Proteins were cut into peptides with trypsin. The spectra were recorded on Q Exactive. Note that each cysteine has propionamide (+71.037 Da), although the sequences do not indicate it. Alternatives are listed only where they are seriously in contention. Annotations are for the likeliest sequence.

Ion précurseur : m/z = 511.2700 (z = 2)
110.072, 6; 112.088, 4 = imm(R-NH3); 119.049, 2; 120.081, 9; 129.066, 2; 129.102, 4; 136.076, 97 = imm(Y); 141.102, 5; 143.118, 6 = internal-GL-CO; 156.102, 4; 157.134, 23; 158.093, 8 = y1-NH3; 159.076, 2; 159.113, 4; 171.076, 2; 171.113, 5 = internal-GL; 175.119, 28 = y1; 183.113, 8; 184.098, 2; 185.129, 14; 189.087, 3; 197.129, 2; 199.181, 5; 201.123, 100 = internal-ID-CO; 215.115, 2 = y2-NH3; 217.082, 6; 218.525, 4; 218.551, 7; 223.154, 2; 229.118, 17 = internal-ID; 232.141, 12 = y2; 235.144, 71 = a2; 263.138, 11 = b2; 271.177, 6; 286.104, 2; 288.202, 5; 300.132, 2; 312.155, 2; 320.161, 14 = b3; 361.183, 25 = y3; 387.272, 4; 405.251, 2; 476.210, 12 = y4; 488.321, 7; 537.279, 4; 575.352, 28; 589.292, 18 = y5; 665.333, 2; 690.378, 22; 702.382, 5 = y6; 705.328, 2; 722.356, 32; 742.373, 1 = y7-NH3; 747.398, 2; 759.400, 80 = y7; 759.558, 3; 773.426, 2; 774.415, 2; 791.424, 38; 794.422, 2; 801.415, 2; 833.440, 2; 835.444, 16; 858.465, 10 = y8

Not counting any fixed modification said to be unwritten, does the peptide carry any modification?
Nope.

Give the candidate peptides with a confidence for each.
YVGLIDEGR [near certain, 99%]